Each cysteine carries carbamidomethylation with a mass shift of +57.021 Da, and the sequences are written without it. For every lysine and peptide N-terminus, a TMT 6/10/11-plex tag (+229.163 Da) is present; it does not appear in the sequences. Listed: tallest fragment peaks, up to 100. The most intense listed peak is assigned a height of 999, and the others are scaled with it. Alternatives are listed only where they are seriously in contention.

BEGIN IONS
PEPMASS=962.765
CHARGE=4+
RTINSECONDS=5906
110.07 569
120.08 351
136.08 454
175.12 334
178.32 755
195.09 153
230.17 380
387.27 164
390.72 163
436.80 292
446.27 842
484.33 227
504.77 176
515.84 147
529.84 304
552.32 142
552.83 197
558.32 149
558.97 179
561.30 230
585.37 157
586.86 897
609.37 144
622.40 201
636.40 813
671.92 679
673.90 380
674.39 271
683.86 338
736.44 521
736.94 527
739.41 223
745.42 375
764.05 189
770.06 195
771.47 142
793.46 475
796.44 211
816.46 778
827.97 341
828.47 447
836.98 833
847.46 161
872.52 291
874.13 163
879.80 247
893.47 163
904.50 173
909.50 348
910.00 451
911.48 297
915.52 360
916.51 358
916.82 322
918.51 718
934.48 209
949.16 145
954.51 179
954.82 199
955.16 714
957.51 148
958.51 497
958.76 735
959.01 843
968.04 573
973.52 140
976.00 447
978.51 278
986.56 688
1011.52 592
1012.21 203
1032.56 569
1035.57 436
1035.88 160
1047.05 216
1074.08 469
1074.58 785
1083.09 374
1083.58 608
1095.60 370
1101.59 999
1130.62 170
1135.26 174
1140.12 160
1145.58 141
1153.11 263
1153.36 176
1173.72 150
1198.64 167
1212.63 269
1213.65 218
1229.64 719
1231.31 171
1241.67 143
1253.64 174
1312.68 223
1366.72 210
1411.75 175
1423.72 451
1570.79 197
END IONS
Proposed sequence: SVKVWNVAENSYVETLFGHQDAVAALDALSR
Confidence: 99%
Calculated monoisotopic mass: 3847.0310 Da
Bonds covered: 26 of 30
Source protein: U3 small nucleolar RNA-interacting protein 2 (RRP9, O43818)
Protein's organism: Homo sapiens
Ions assigned: 175.12: y1+ | 446.27: y4+ | 561.30: y5+ | 674.39: y6+ | 745.42: y7+ | 816.46: y8+ | 915.52: y9+ | 986.56: y10+ | 1101.59: y11+ | 1229.64: y12+ | 1366.72: y13+ | 683.86: y13++ | 1423.72: y14+ | 1570.79: y15+ | 387.27: b3++ | 436.80: b4++ | 529.84: b5++ | 586.86: b6++ | 636.40: b7++ | 671.92: b8++ | 736.44: b9++ | 793.46: b10++ | 836.98: b11++ | 918.51: b12++ | 968.04: b13++ | 1032.56: b14++ | 1083.09: b15++ | 1241.67: b18++ | 954.82: b21+++ | 978.51: b22+++ | 1083.58: y11-H2O+ | 1212.63: y12-NH3+ | 827.97: b11-H2O++ | 828.47: b11-NH3++ | 909.50: b12-H2O++ | 910.00: b12-NH3++ | 1074.08: b15-H2O++ | 1074.58: b15-NH3++ | 1130.62: b16-H2O++ | 958.51: precursor-NH3++++ | 195.09: int GH | 110.07: Imm-H | 120.08: Imm-F | 136.08: Imm-Y | 230.17: whole tag | 736.94: b9++ M+1 | 958.76: precursor-NH3++++ M+1 | 959.01: precursor-NH3++++ M+2
Probable second peptide in the scan: GKNQAFIEMNTEEAANTMVNYYTSVTPVLR, charge 4, m/z 963.24; its peaks: 484.33: y4+ | 585.37: y5+ | 771.47: y7+ | 872.52: y8+ | 1198.64: y10+ | 1312.68: y11+ | 1411.75: y12+

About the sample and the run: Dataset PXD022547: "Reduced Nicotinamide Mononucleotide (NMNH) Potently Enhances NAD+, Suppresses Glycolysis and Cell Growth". The analysed material came from Homo sapiens. Conditions of this sample: material: cultured cells. Proteins were digested with trypsin. Instrument: Orbitrap Fusion Lumos; fragmentation: HCD.